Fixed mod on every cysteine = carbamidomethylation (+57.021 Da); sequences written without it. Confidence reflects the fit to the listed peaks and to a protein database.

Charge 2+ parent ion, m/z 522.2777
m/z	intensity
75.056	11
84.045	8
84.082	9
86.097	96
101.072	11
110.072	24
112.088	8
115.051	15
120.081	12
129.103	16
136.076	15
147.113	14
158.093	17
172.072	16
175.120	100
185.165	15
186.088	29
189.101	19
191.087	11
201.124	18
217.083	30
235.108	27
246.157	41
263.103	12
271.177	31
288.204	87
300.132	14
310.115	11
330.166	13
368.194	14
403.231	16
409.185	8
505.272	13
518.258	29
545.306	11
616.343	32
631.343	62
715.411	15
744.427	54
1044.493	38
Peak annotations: 175.12 y1 | 86.10 immonium L/I | 288.20 y2 | 631.34 y5 | 744.43 y6 | 271.18 y2-NH3 | 518.26 y4 | 186.09 GQ internal | 158.09 y1-NH3 | 403.23 y3 | 172.07 b3 | 115.05 b2 | 300.13 b4 | 101.07 immonium Q | 84.05 immonium Q-NH3 | 112.09 immonium R-NH3
Suggested sequence: GGGQLLDDLR
Assignment confidence: high, 99%
Modified residues: none | Molecular formula: C43H74N14O16 | Matched intensity: 58% | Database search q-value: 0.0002 | Protein match: phospholipase C (plcN1, A0ABY3YUT3) | Position in protein: 285-294 | Taxon: Streptomyces rimosus | Order not shown by the fragments: none

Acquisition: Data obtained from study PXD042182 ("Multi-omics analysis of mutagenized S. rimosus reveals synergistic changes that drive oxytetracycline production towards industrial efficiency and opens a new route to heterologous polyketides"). The sample derives from Streptomyces rimosus subsp. rimosus. Digestion of the proteins employed trypsin. Spectrometer: Q Exactive HF. The software merged each recognised isotope cluster into one peak at charge 1.